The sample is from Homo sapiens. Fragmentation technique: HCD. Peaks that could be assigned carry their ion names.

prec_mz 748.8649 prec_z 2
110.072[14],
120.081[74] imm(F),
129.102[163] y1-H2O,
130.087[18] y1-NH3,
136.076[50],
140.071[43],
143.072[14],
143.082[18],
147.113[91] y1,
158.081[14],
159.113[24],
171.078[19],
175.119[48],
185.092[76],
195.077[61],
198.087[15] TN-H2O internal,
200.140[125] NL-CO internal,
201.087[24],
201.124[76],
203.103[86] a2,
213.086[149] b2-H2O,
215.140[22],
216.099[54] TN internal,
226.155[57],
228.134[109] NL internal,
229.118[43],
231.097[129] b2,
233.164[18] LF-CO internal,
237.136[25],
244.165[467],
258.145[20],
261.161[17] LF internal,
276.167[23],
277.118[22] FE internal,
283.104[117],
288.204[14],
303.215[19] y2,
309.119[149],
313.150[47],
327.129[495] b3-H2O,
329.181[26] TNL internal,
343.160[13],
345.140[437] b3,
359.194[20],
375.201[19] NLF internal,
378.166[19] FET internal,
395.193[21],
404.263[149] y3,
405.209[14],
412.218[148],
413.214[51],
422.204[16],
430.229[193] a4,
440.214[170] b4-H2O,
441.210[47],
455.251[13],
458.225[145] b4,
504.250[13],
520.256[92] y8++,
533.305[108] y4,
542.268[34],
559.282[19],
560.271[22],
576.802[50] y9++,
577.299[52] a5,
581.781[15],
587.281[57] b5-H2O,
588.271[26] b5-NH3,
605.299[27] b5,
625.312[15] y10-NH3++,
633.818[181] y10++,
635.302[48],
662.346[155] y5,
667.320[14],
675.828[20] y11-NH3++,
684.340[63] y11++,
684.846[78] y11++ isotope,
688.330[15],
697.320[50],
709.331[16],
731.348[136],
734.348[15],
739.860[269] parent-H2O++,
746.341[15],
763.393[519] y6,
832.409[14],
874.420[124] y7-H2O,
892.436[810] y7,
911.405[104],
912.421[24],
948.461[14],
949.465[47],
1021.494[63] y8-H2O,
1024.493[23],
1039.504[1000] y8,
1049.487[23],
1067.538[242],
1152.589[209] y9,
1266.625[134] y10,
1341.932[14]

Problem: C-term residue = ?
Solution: Lysine, symbol K.

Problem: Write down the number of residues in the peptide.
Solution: Residues: 12.

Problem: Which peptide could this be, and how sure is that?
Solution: ETNLFETEETRK (confidence 99%)